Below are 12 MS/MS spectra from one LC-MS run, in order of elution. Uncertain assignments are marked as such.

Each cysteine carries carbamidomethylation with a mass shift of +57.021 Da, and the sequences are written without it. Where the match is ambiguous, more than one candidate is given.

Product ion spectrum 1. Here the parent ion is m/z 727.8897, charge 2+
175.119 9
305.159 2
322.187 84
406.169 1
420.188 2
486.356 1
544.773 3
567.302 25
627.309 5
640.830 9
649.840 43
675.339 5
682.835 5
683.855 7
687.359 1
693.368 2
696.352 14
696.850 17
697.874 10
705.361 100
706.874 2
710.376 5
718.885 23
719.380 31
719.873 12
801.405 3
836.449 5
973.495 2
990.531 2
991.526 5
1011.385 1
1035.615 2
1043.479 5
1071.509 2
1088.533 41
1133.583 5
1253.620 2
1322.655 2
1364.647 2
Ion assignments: nothing assigned
Ranking: unknown

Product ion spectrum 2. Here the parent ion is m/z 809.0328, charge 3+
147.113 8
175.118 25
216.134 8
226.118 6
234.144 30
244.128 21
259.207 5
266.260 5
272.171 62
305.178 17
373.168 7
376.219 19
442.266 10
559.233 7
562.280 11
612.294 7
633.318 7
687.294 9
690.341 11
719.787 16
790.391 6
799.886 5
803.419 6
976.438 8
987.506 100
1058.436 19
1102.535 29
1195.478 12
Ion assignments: nothing assigned
Ranking: no confident match

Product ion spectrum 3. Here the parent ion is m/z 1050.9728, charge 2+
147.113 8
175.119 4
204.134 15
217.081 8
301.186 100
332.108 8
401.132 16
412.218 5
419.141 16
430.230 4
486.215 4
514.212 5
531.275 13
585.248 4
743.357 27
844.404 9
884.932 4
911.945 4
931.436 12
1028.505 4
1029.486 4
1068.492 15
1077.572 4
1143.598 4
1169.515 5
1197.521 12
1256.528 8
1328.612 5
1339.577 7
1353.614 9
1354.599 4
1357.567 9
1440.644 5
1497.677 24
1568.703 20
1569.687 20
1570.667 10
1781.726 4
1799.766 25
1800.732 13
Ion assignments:
m/z 147.113: y1
m/z 204.134: y2
m/z 301.186: y3
m/z 430.230: y4
m/z 531.275: y5
m/z 743.357: y7
m/z 844.404: y8
m/z 931.436: y9
m/z 1068.492: y10
m/z 1197.521: y11
m/z 1353.614: y13
m/z 1440.644: y14
m/z 1497.677: y15
m/z 1568.703: y16
m/z 884.932: y18²⁺
m/z 217.081: b2
m/z 332.108: b3
m/z 419.141: b4
m/z 1169.515: b12
m/z 585.248: b12²⁺
m/z 1256.528: b13
m/z 1357.567: b14
m/z 1569.687: b16
m/z 1799.766: b18
m/z 412.218: y4-H2O
m/z 401.132: b4-H2O
m/z 514.212: b5-H2O
m/z 1339.577: b14-H2O
m/z 1781.726: b18-H2O
Ranking:
1. SEDSIAGSGVEHSTPDTEPGK selected as M+1, 0.90

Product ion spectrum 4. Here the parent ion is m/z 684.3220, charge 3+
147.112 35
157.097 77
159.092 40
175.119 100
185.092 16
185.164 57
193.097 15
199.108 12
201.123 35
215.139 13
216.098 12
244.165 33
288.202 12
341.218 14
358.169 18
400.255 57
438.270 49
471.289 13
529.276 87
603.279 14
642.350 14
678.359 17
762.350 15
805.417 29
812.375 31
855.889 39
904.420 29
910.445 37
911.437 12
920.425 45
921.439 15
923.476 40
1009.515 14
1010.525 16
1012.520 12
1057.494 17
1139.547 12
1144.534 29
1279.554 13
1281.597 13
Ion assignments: nothing assigned
Ranking: no peptide assigned

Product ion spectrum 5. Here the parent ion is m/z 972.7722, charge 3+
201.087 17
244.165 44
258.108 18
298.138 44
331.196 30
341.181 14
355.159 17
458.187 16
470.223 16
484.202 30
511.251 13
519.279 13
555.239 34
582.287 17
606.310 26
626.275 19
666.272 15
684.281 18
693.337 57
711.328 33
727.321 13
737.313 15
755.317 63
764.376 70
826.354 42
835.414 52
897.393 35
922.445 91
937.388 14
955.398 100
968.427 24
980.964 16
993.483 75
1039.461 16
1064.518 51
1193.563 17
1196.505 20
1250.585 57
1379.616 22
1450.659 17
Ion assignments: nothing assigned
Ranking: none found

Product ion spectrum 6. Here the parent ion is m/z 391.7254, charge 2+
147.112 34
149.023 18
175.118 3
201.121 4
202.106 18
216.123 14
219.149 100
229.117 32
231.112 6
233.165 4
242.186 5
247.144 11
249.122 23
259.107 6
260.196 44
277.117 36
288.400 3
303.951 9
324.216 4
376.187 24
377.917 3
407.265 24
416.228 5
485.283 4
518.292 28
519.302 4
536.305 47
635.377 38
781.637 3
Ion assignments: nothing assigned
Ranking: unknown

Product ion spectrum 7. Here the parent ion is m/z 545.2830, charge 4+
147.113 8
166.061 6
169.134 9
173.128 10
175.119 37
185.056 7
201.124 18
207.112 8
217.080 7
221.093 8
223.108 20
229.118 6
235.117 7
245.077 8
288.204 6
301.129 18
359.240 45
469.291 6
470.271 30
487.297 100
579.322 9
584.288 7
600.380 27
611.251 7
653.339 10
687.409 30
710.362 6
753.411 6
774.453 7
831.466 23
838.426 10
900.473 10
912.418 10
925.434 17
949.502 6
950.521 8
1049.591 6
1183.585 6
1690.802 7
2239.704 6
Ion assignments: nothing assigned
Ranking: no reliable match

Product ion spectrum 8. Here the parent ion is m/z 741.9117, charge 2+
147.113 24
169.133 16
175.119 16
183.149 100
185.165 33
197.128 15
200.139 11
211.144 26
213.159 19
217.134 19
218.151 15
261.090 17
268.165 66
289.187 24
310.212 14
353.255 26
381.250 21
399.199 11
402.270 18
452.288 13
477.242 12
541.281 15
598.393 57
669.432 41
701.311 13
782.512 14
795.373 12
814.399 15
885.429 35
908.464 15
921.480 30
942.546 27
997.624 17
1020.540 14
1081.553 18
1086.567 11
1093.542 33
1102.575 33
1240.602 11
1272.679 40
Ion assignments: nothing assigned
Ranking: no reliable match

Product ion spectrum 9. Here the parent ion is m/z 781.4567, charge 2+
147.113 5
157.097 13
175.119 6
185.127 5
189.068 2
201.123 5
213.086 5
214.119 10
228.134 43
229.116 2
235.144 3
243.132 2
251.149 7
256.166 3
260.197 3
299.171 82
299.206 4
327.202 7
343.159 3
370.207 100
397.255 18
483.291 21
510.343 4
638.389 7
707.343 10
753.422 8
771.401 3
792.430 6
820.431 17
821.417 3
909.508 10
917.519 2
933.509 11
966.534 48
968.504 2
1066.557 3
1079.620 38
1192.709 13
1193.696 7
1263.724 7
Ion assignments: nothing assigned
Ranking: not identified

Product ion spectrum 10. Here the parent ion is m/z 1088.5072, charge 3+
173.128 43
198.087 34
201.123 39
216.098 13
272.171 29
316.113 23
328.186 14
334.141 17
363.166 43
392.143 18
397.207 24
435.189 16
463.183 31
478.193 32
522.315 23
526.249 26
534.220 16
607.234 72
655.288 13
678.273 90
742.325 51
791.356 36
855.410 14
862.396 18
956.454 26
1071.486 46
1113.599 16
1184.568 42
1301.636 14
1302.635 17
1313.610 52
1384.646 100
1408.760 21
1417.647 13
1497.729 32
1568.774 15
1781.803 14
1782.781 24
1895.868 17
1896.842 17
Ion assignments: nothing assigned
Ranking: unknown

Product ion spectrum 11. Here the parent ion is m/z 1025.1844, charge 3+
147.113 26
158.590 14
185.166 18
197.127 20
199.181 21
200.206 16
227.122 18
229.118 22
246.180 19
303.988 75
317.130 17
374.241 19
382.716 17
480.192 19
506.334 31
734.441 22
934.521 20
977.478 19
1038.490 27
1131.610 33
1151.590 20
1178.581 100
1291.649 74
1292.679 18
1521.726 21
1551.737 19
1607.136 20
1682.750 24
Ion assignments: nothing assigned
Ranking: no confident match

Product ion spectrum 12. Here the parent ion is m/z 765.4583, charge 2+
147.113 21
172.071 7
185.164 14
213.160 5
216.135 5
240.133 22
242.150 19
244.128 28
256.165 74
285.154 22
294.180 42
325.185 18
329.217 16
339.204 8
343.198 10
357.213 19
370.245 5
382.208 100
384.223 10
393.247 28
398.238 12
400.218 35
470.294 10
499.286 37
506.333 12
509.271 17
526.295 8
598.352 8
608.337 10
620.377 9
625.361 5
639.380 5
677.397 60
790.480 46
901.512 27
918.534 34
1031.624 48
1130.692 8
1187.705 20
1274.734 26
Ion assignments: nothing assigned
Ranking: no confident match

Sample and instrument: Species of origin: Homo sapiens. Sample details: material: primary meningeal cells; extract: tryptic digest, total proteome. Proteolytic enzyme: trypsin. Analysis was carried out on Q Exactive HF.